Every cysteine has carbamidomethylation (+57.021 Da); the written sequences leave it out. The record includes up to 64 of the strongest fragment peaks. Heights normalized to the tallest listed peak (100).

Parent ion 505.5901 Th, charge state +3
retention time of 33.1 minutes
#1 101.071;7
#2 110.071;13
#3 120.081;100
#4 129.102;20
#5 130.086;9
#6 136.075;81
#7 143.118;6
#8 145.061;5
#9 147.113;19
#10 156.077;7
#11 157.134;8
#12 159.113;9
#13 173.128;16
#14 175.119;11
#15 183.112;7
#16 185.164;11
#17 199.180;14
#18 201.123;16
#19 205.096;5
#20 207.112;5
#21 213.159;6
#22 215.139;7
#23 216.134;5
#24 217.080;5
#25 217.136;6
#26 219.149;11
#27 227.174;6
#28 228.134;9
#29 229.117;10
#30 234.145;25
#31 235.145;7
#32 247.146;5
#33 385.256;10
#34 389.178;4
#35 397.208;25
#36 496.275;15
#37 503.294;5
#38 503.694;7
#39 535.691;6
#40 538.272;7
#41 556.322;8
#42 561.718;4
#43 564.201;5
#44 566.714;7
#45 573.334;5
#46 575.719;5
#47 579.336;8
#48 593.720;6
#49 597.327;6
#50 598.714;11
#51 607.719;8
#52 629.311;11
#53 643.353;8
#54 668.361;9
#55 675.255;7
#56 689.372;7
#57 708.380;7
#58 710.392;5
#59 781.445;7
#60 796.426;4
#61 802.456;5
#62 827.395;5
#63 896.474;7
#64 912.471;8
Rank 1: SGLGCTHLWLQSR (highly likely, 90%)
Modified residues: only the fixed ones | Formula: C65H103N21O19S | Intensity explained: 9% | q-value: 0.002
Peak labels:
  101.07 imm. Q
  110.07 imm. H
  145.06 b2
  175.12 y1
  503.29 y4
  629.31 y10++
  689.37 y5
  802.46 y6

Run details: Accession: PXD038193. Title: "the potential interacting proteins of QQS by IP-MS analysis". Organism(s): Arabidopsis thaliana. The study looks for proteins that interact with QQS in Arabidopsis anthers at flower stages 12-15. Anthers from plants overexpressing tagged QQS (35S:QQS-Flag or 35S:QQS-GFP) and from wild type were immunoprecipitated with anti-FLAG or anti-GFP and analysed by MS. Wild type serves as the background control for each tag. Proteins were digested with trypsin. Spectra from LTQ, fragmentation method HCD.